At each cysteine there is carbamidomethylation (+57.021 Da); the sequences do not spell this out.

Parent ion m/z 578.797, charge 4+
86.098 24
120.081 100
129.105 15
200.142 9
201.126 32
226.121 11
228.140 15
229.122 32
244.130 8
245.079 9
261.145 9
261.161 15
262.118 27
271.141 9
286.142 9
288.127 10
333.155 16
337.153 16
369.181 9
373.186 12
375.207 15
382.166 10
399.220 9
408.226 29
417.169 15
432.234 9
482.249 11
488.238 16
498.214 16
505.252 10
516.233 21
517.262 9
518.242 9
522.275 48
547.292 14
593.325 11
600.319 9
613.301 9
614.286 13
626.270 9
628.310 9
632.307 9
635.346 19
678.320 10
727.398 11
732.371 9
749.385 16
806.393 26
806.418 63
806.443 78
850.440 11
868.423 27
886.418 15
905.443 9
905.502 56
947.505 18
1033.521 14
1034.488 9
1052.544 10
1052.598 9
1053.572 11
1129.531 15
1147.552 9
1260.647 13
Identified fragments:
408.226 y(3) +FNK
522.275 y(4) +N
635.346 y(5) +L
749.385 y(6) +N
375.207 y(6)^2+
806.418 y(7) +G
905.502 y(8) +V
1052.544 y(9) +F
850.440 y(15)^2+
229.122 b(2) +VE
286.142 b(3) +G
516.233 b(5) +TE
886.418 b(9)
244.130 y(2)-NH3
732.371 y(6)-NH3
1033.521 y(19)-H2O^2+
369.181 b(4)-H2O
498.214 b(5)-H2O
1129.531 b(11)-H2O
201.126 a(2)
488.238 a(5)
261.161 int(LF)
262.118 int(FN)
271.141 int(VGN)
333.155 int(AFN)
632.307 int(PTTAFN)
86.098 immonium L/I
120.081 immonium F
Putative IDs:
1. VEGTEPTTAFNLFVGNLNFNK [0.99]
Molecular formula: C105H158N26O33
Theoretical neutral mass: 2311.1485 Da
Backbone bonds with an ion: 12 of 20
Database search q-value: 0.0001
Neutral mass: 2311.159 Da

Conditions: The sample is from Homo sapiens. Deep one-shot shotgun proteome profiling of an adult human dermal fibroblast cell line using a two-meter monolithic silica C18 capillary column without prefractionation. Triplicate measurements were merged to build a customised protein database for a project on iPS cells. Proteins were digested with trypsin. Instrument of acquisition: TripleTOF 5600.